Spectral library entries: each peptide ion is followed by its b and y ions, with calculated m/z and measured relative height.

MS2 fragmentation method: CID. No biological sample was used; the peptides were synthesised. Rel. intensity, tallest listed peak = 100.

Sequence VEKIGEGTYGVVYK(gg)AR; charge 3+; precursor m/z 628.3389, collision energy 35
229.118:4 (b2)
244.651:5 (y3^2+)
246.156:12 (y2)
326.182:13 (y4^2+)
357.213:8 (b3)
375.716:22 (y5^2+)
425.251:5 (y6^2+)
453.761:6 (y7^2+)
470.297:7 (b4)
488.294:42 (y3)
489.251:18 (b9^2+)
517.761:5 (b10^2+)
527.319:4 (b5)
535.293:10 (y8^2+)
567.295:13 (b11^2+)
585.817:9 (y9^2+)
614.328:12 (y10^2+)
616.830:21 (b12^2+)
651.357:100 (y4)
656.361:6 (b6)
678.849:2 (y11^2+)
698.361:3 (b13^2+)
707.360:16 (y12^2+)
713.383:2 (b7)
750.426:69 (y5)
763.902:20 (y13^2+)
814.430:6 (b8)
819.430:28 (b14^2+)
827.949:19 (y14^2+)
849.494:7 (y6)
854.949:17 (b15^2+)
892.471:7 (y15^2+)
906.516:16 (y7)
977.494:5 (b9)
1034.515:6 (b10)
1069.579:2 (y8)
1133.584:10 (b11)
1232.652:4 (b12)

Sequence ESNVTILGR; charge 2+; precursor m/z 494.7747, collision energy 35
175.119:3 (y1)
217.082:3 (b2)
232.140:30 (y2)
331.125:4 (b3)
345.224:67 (y3)
386.737:3 (y7^2+)
430.193:17 (b4)
458.309:28 (y4)
531.241:2 (b5)
559.356:100 (y5)
644.325:2 (b6)
658.425:7 (y6)
757.409:4 (b7)
772.468:9 (y7)

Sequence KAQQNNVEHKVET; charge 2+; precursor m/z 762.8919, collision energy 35
328.198:1 (b3)
476.271:7 (y4)
525.260:7 (b9^2+)
570.299:1 (b5)
589.307:59 (b10^2+)
613.330:12 (y5)
638.841:89 (b11^2+)
663.326:2 (y11^2+)
684.342:1 (b6)
698.844:10 (y12^2+)
703.363:100 (b12^2+)
742.373:4 (y6)
783.411:5 (b7)
841.441:1 (y7)
912.453:17 (b8)
955.484:1 (y8)
1049.512:18 (b9)
1069.527:2 (y9)
1177.607:3 (b10)
1197.586:1 (y10)

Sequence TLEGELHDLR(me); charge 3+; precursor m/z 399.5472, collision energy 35
215.139:13 (b2)
334.198:3 (y5^2+)
344.182:1 (b3)
427.230:12 (y7^2+)
491.751:100 (y8^2+)
548.293:6 (y9^2+)

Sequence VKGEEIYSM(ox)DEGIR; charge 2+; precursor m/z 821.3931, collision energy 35
285.192:2 (b3)
345.224:20 (y3)
412.184:1 (y7^2+)
414.235:6 (b4)
474.267:63 (y4)
493.716:1 (y8^2+)
527.250:2 (b9^2+)
543.277:13 (b5)
550.258:2 (y9^2+)
584.763:3 (b10^2+)
589.294:13 (y5)
614.779:3 (y10^2+)
649.284:2 (b11^2+)
656.361:39 (b6)
679.301:2 (y11^2+)
707.811:8 (y12^2+)
736.329:14 (y6)
771.859:44 (y13^2+)
906.457:11 (b8)
986.425:100 (y8)
1053.492:5 (b9)
1099.509:38 (y9)
1168.519:39 (b10)
1228.551:27 (y10)
1297.562:10 (b11)
1354.583:4 (b12)
1357.594:5 (y11)
1414.615:62 (y12)
1467.667:7 (b13)

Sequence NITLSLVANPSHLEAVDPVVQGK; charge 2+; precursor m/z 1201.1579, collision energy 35
431.261:11 (y4)
529.298:2 (b5)
530.330:2 (y5)
624.341:9 (b12^2+)
627.382:100 (y6)
642.382:3 (b6)
738.396:7 (y14^2+)
741.451:6 (b7)
742.409:25 (y7)
780.923:2 (b15^2+)
795.418:7 (y15^2+)
812.488:5 (b8)
830.936:3 (y16^2+)
841.478:6 (y8)
880.471:5 (y17^2+)
912.515:14 (y9)
926.531:7 (b9)
937.013:6 (y18^2+)
980.529:6 (y19^2+)
986.031:2 (b19^2+)
1023.583:3 (b10)
1035.565:8 (b20^2+)
1037.071:6 (y20^2+)
1041.557:11 (y10)
1087.594:10 (y21^2+)
1099.594:3 (b21^2+)
1110.615:2 (b11)
1128.105:3 (b22^2+)
1144.136:6 (y22^2+)
1154.642:14 (y11)
1247.674:8 (b12)
1291.700:7 (y12)
1360.758:16 (b13)
1378.733:4 (y13)
1475.785:63 (y14)
1489.801:14 (b14)
1560.838:12 (b15)
1589.828:20 (y15)
1659.906:37 (b16)
1660.865:58 (y16)
1759.934:12 (y17)
1774.933:96 (b17)
1873.018:2 (y18)
1960.050:3 (y19)
1971.055:7 (b19)

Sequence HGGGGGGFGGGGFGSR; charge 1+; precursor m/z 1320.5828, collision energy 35
466.241:5 (y4)
523.262:8 (y5)
580.284:8 (y6)
627.263:20 (b8)
637.305:10 (y7)
684.285:16 (b9)
694.327:8 (y8)
741.306:10 (b10)
798.328:11 (b11)
841.395:13 (y9)
855.349:16 (b12)
898.417:21 (y10)
955.438:26 (y11)
1002.418:54 (b13)
1012.460:22 (y12)
1059.439:41 (b14)
1069.481:23 (y13)
1126.502:88 (y14)
1146.471:100 (b15)
1183.524:36 (y15)

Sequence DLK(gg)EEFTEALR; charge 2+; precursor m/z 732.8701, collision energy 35
288.203:4 (y2)
359.240:11 (y3)
471.256:42 (b3)
488.283:11 (y4)
489.232:2 (b7^2+)
589.330:21 (y5)
600.299:10 (b4)
618.815:100 (y9^2+)
675.357:13 (y10^2+)
736.399:4 (y6)
865.441:38 (y7)
876.410:6 (b6)
977.457:5 (b7)
994.484:86 (y8)
1106.500:6 (b8)
1177.537:3 (b9)
1236.622:4 (y9)
1290.621:6 (b10)